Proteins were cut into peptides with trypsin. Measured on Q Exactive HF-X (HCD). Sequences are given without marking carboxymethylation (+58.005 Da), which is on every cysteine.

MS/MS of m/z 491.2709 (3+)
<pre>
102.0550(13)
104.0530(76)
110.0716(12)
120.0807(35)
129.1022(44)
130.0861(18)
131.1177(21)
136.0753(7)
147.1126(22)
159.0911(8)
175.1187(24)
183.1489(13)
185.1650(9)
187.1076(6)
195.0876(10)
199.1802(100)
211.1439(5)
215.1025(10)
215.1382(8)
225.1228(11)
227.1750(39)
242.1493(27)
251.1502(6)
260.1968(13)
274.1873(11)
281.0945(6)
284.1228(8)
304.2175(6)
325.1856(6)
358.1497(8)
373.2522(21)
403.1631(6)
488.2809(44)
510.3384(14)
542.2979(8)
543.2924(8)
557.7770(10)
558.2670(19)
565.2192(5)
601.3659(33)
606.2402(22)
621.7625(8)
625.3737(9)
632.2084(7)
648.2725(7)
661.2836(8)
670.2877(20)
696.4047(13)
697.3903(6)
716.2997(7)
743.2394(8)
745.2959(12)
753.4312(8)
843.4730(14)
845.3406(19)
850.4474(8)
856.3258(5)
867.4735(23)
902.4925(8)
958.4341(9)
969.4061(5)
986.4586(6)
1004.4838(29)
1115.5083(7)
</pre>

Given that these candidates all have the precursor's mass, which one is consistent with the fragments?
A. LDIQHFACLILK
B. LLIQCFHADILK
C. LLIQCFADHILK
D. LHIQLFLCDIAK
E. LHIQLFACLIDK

Answer: C

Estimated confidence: 99%
Peaks accounted for:
* 147.1126 = y1
* 260.1968 = y2
* 510.3384 = y4
* 625.3737 = y5
* 696.4047 = y6
* 843.4730 = y7
* 1004.4838 = y8
* 227.1750 = b2
* 129.1022 = y1-H2O
* 130.0861 = y1-NH3
* 1115.5083 = y9-NH3
* 557.7770 = y9-H2O^2
* 558.2670 = y9-NH3^2
* 199.1802 = a2
* 403.1631 = int(IQC)
* 110.0716 = imm. H
* 120.0807 = imm. F